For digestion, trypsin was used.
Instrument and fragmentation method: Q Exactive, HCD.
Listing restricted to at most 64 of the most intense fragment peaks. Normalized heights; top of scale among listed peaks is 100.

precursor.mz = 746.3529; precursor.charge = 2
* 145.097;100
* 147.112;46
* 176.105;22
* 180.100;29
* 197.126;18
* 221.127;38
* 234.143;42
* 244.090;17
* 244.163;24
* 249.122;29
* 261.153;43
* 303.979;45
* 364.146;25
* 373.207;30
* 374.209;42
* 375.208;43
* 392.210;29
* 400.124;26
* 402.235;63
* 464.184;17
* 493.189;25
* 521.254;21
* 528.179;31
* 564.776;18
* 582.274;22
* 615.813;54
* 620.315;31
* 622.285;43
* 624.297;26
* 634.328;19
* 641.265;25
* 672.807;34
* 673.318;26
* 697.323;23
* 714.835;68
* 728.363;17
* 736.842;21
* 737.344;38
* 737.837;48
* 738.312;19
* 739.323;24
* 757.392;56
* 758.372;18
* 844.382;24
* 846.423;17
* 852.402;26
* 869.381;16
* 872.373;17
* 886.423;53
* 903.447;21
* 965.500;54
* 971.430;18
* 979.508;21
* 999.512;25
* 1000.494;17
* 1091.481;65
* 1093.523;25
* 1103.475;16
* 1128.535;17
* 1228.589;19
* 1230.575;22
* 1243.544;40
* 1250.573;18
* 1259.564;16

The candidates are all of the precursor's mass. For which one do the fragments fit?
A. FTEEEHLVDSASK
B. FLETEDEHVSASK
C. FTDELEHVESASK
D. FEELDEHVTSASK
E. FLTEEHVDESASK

C = FTDELEHVESASK.

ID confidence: firm
Peak identities: 757.392 = y7+ | 886.423 = y8+ | 737.837 = parent-NH3++ | 147.112 = y1+ | 622.285 = y11++ | 234.143 = y2+ | 374.209 = y4-H2O+ | 737.344 = parent-H2O++ | 221.127 = a2+ | 672.807 = y12++ | 620.315 = y6+ | 392.210 = y4+ | 249.122 = b2+ | 364.146 = b3+ | 493.189 = b4+ | 999.512 = y9+ | 844.382 = a7+ | 521.254 = y5+ | 564.776 = y10++ | 971.430 = b8+ | 872.373 = b7+ | 1128.535 = y10+ | 869.381 = y8-NH3+